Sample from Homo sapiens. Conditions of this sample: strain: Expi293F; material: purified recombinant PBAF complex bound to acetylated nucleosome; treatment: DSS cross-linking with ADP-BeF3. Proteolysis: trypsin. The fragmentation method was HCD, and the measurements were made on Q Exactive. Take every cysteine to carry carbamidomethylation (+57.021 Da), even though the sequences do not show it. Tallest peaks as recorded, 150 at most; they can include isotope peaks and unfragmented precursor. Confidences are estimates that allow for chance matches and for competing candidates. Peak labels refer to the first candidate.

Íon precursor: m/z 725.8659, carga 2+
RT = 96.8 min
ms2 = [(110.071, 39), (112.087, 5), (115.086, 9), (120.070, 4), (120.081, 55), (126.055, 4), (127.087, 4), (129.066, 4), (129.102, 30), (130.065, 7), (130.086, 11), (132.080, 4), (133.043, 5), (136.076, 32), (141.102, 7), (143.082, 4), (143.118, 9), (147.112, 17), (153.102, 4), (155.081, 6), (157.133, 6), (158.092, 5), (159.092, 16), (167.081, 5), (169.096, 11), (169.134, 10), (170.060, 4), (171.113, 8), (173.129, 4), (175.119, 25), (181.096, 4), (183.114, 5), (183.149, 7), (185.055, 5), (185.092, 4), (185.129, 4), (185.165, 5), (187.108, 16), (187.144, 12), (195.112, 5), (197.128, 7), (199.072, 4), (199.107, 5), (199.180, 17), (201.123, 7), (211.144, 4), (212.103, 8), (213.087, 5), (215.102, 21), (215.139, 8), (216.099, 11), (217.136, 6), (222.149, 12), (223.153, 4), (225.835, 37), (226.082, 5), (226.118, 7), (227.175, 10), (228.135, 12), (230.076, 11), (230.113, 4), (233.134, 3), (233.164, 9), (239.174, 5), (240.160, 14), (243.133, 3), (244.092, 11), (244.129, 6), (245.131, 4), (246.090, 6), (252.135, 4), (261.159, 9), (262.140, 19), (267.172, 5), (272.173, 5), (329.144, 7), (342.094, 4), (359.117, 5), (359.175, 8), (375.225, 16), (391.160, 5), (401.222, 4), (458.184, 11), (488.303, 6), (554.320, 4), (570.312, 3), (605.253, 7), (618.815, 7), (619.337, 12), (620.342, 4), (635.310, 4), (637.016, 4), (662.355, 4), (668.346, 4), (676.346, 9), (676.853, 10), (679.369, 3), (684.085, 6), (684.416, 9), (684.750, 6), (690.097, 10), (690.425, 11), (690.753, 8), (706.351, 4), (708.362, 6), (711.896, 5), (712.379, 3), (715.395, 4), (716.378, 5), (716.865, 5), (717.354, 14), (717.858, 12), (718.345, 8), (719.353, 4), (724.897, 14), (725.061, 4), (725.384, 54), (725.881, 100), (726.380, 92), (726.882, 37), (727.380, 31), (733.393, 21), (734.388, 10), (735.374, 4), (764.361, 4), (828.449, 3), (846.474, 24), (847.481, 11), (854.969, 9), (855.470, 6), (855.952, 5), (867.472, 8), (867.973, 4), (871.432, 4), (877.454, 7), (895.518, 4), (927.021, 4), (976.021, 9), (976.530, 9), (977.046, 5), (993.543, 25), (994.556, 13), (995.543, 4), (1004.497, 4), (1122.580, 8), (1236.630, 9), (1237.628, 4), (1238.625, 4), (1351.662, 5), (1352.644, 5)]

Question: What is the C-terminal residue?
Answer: Lysine, i.e. K.

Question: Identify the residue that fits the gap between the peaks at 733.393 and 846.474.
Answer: The gap amounts to 113.081; the matching residue is leucine or isoleucine (L/I) at residue mass 113.084.

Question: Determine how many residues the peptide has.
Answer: Its length is 12 residues.

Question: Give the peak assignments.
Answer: 147.112 = y1; 262.140 = y2; 375.225 = y3; 488.303 = y4; 619.337 = y5; 733.393 = y6; 846.474 = y7; 993.543 = y8; 1122.580 = y9; 1236.630 = y10; 618.815 = y10^2; 1351.662 = y11; 215.102 = b2; 329.144 = b3; 458.184 = b4; 605.253 = b5; 718.345 = b6; 129.102 = y1-H2O; 130.086 = y1-NH3; 244.129 = y2-H2O; 716.378 = y6-NH3; 828.449 = y7-H2O; 187.108 = a2; 716.865 = precursor-H2O^2; 717.354 = precursor-NH3^2; 359.117 = internal DNE; 359.175 = internal LNM; 391.160 = internal NEF; 120.081 = imm. F; 620.342 = y5+i; 717.858 = precursor-NH3^2+i; 719.353 = b6+i; 847.481 = y7+i; 1237.628 = y10+i; 1238.625 = y10+2i

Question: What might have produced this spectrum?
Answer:
#1 VDNEFLNMLLDK [0.99]

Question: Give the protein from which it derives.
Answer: SURP and G-patch domain-containing protein 2 (SUGP2, Q8IX01), residues 398 to 409.

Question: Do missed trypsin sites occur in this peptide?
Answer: No.

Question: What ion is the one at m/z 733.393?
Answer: The ion y6 gives the peak at m/z 733.393; it corresponds to the last 6 residues (NMLLDK), charge 1+.

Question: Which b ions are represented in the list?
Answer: b2, b3, b4, b5 and b6.